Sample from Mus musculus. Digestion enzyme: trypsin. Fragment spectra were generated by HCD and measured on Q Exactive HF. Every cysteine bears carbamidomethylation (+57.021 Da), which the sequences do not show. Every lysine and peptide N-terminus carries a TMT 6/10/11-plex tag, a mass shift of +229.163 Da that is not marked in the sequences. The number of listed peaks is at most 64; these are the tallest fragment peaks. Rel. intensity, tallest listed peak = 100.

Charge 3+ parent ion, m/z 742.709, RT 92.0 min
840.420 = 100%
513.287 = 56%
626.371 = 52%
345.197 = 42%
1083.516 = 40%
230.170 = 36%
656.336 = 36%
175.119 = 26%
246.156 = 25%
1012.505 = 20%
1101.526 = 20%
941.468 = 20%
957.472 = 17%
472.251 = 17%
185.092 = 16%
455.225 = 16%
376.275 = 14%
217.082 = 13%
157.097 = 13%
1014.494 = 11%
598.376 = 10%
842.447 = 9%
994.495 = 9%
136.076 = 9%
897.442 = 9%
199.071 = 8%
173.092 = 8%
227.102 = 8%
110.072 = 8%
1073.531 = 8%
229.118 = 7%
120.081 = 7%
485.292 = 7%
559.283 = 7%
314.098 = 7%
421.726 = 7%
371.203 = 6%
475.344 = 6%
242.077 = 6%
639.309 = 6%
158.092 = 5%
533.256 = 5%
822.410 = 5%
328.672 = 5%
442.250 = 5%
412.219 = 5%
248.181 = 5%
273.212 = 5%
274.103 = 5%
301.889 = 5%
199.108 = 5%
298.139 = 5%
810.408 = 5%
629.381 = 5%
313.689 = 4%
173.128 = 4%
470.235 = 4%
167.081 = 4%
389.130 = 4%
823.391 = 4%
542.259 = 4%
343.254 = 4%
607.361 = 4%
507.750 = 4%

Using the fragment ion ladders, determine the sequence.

For the precursor at m/z 742.709 in charge state 3+, the neutral mass is 2225.105 Da.

y ions read from the C-terminal end; the starting point is water plus a proton (19.018):
y1 175.119: +156.101 = R
y2 246.156: +71.037 = A
y4 472.251: +226.095 = a gap that fits E + P (order open)
y5 559.283: +87.032 = S
y6 656.336: +97.053 = P
y8 840.420: +184.084 = a gap that fits P + S (order open)
y9 941.468: +101.048 = T
y10 1012.505: +71.037 = A
Remainder from the last y ion to MH+: 1213.61 = a stretch that the mass alone does not identify

b-ion series, N-terminus onward, starting at 1.007 (a proton):
b1 345.197: +344.190 = D with the terminal +229.16
b2 442.250: +97.053 = P
b3 513.287: +71.037 = A
b4 626.371: +113.084 = L/I
b6 842.447: +216.076 = a gap that fits D + T, or E + S (order open)
b7 957.472: +115.025 = a mass that would fit D
b8 1014.494: +57.022 = G
b9 1101.526: +87.032 = S

The complement of y 1012.505 lies 113.09 from b 1101.526: L/I

What the steps support is DPAL[gap 216.076][gap 115.025]GSLAT[gap 184.084]PS[gap 226.095]AR; they leave the rest open. Mass does not tell L from I, so L stands for either.

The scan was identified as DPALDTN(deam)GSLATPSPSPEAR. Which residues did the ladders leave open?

216.076 = DT (calculated 216.075)
115.025 = N(deam) (calculated 115.027)
184.084 = PS (calculated 184.085)
226.095 = PE (calculated 226.095)
Its calculated mass is 2225.101 Da, and the precursor gives 2225.105.

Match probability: 99%
Explained peaks: 157.097 (int(PS-CO)) | 158.092 (y(1)-NH3) | 167.081 (int(PS-H2O)) | 173.092 (int(AT)) | 175.119 (y(1)) | 185.092 (int(PS)) | 199.071 (int(DT-H2O)) | 199.108 (int(TP)) | 217.082 (int(DT)) | 227.102 (int(PE)) | 229.118 (int(LD)) | 230.170 (whole tag) | 246.156 (y(2)) | 274.103 (int(TN(deam)G)) | 298.139 (int(PEA)) | 328.672 (y(6) 2+) | 345.197 (b(1)) | 389.130 (int(DTN(deam)G)) | 442.250 (b(2)) | 455.225 (y(4)-NH3) | 472.251 (y(4)) | 485.292 (a(3)) | 513.287 (b(3)) | 542.259 (y(5)-NH3) | 559.283 (y(5)) | 598.376 (a(4)) | 626.371 (b(4)) | 639.309 (y(6)-NH3) | 656.336 (y(6)) | 822.410 (y(8)-H2O) | 823.391 (y(8)-NH3) | 840.420 (y(8)) | 842.447 (b(6)) | 941.468 (y(9)) | 957.472 (b(7)) | 994.495 (y(10)-H2O) | 1012.505 (y(10)) | 1014.494 (b(8)) | 1073.531 (a(9)) | 1083.516 (b(9)-H2O) | 1101.526 (b(9))